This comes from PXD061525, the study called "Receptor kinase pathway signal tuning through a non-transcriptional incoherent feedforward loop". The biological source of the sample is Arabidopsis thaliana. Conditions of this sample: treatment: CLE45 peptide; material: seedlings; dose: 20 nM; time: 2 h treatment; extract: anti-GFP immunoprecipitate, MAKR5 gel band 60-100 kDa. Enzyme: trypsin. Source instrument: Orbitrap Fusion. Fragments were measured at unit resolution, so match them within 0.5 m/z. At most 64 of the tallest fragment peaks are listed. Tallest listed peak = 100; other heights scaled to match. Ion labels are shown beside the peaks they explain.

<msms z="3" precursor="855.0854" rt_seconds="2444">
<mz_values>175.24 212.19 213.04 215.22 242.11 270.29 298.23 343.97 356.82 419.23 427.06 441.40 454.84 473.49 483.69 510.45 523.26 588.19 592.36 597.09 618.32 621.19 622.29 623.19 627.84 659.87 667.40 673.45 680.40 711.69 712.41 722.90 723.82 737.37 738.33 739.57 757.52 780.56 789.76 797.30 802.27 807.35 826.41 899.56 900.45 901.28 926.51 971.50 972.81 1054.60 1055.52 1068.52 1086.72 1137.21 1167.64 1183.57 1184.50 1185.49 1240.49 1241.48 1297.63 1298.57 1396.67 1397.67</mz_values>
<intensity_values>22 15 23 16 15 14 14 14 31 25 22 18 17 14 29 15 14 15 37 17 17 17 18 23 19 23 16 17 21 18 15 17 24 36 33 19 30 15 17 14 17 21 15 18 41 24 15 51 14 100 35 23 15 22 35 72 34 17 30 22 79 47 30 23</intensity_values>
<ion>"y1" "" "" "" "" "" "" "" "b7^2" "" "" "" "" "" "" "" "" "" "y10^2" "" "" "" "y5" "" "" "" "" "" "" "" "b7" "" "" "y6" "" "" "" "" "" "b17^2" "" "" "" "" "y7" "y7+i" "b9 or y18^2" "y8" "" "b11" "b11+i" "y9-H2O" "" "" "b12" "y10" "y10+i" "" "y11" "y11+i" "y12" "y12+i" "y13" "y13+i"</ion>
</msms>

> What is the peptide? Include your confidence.
KGSDPNLLTGAIVGGPDAYDNFADR
ID confidence: 0.99

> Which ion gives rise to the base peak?
The identity of the m/z 1054.60 peak is b11: the first 11 residues (KGSDPNLLTGA), charge 1+.

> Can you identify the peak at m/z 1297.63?
m/z 1297.63 is assigned as y12, that is, the last 12 residues (GGPDAYDNFADR), charge 1+.

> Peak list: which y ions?
y1, y5, y6, y7, y8, y10, y11, y12 and y13.

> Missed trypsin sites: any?
After K1; 1 in total.